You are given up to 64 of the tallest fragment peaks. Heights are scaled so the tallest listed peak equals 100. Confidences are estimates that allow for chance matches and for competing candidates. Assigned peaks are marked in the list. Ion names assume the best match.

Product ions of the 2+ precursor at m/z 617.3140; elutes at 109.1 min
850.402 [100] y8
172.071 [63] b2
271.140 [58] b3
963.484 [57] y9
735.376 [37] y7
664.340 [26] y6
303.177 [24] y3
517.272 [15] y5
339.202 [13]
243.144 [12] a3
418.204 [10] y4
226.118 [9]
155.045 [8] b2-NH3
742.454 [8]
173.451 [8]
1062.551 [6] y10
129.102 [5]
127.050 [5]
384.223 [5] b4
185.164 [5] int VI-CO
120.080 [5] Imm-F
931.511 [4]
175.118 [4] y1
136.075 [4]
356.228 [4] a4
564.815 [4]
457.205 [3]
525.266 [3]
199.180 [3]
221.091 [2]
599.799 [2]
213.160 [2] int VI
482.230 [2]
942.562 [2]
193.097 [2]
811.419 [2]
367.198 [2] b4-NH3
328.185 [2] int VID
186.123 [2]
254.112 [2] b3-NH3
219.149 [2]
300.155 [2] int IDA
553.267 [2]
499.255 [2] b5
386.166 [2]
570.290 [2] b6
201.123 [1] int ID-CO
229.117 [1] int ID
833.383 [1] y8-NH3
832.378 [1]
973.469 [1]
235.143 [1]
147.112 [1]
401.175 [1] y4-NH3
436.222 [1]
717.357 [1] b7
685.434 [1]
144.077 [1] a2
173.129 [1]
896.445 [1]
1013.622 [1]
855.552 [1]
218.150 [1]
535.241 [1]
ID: GNVIDAFVDGAR
Estimated probability: 99%
Calculated monoisotopic mass: 1232.6149 Da
Matched intensity: 81%
Backbone bonds with an ion: 9 of 11
Source protein: Transporter gate domain protein (CLOSTASPAR_00578, C0CUC9)
Protein positions: 10-21
Protein's organism: [Clostridium] asparagiforme

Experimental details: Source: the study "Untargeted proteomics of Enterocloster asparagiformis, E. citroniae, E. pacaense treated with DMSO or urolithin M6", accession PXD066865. The sample: material: cell lysate; treatment: vehicle (DMSO); time: 4 h. The proteins had been digested by trypsin. The instrument used was Orbitrap Fusion.